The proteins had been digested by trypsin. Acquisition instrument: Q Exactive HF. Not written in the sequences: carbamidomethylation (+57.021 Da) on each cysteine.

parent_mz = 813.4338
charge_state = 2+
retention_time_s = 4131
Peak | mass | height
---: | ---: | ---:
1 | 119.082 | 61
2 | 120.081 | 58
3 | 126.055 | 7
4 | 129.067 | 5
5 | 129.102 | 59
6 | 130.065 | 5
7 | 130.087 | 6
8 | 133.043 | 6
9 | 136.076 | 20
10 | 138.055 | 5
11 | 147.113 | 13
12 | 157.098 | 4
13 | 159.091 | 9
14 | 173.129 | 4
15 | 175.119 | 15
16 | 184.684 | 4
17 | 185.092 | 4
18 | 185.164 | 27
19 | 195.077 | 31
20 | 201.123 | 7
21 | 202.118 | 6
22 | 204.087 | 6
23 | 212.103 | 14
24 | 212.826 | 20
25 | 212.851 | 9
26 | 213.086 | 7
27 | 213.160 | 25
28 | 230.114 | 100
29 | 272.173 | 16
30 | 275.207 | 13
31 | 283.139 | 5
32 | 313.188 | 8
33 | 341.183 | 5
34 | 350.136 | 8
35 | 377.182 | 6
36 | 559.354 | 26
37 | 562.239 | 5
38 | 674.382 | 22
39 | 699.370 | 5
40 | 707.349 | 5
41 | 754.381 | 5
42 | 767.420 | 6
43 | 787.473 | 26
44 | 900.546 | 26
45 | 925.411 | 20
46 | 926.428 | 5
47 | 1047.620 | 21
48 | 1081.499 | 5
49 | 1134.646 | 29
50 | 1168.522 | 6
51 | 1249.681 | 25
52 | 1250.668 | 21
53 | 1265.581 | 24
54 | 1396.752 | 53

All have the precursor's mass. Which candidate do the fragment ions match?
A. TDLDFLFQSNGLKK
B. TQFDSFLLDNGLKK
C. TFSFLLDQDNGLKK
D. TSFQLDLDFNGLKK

Best fit: B
Matched b and y ion counts: 3 for A, 12 for B, 4 for C and 3 for D.

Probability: 0.99
Peak assignments: 230.114 -> b2, 129.102 -> y1-H2O, 120.081 -> imm. F, 1396.752 -> y12, 1134.646 -> y10, 559.354 -> y5, 787.473 -> y7, 900.546 -> y8, 1249.681 -> y11, 674.382 -> y6, 1047.620 -> y9, 212.103 -> b2-H2O, 275.207 -> y2, 147.113 -> y1, 350.136 -> internal FDS, 213.086 -> b2-NH3, 202.118 -> a2, 130.087 -> y1-NH3, 377.182 -> b3